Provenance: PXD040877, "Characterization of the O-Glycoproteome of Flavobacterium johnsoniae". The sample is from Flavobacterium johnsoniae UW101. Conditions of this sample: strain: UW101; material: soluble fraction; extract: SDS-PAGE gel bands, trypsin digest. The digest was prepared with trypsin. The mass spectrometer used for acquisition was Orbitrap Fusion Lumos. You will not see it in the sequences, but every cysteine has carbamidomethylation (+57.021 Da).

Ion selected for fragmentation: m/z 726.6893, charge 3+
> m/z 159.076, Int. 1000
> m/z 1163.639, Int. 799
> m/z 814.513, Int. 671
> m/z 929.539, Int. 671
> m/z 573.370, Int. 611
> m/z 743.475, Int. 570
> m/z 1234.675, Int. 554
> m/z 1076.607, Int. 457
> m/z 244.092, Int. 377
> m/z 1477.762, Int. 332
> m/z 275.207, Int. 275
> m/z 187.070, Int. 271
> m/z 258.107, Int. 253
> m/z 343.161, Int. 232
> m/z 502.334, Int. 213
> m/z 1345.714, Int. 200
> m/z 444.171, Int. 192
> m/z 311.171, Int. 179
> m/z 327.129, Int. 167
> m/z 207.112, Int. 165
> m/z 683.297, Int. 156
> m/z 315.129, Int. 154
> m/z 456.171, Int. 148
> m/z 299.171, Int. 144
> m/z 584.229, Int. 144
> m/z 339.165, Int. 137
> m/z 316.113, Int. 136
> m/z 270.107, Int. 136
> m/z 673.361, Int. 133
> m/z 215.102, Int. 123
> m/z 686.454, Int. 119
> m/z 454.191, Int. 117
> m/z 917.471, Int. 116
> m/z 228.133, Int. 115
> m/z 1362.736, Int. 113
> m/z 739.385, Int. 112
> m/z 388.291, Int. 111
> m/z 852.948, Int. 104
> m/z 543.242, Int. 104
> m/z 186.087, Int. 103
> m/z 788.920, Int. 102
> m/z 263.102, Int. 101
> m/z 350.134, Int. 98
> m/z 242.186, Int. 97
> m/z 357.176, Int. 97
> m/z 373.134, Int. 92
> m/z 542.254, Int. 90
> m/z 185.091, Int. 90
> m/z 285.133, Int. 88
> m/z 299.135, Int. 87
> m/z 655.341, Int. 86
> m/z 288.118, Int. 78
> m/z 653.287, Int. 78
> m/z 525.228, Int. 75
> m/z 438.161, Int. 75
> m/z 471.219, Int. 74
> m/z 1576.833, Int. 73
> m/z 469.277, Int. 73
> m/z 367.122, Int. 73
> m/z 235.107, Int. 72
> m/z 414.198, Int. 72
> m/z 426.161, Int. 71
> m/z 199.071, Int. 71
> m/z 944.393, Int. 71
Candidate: GTN[Deamidated]AEGAVDQASFDAGIANIKK
Certainty: 98%
Lower-ranked matches: none close
Modified residues: deamidation on N3
Chemical formula: C92H148N26O35
Bond coverage: 17 of 21
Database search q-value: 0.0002
Measured neutral mass: 2177.046 Da
Residues the ladder does not order: G1-T2, N3-A4, G6-A7
Fragment annotation: y2 +KK (275.21), y3 +I (388.29), y4 +N (502.33), y5 +A (573.37), y6 +I (686.45), y7 +G (743.48), y8 +A (814.51), y9 +D (929.54), y10 +F (1076.61), y11 +S (1163.64), y12 +A (1234.68), y13 +Q (1362.74), y14 +D (1477.76), y14(2+) (739.39), y15 +V (1576.83), y15(2+) (788.92), y17(2+) +GA (852.95), y18(2+) +E (917.47), b2 +GT (159.08), b10 (944.39), y13-NH3 (1345.71), y13-NH3(2+) (673.36), b4-H2O (327.13), b5-H2O (456.17), b7-H2O (584.23), b8-H2O (683.30), internal AN (186.09), internal N[Deamidated]A (187.07), internal SF-CO (207.11), internal VD (215.10), internal NI (228.13), internal SF (235.11), internal IK (242.19), internal DQ (244.09), internal AEG (258.11), internal FD (263.10), internal TN[Deamidated]A-H2O (270.11), internal TN[Deamidated]A (288.12), internal IAN (299.17), internal DQA (315.13), internal N[Deamidated]AE (316.11), internal VDQ (343.16), internal SFD (350.13), internal EGAV (357.18), internal N[Deamidated]AEG (373.13), internal AVDQ (414.20)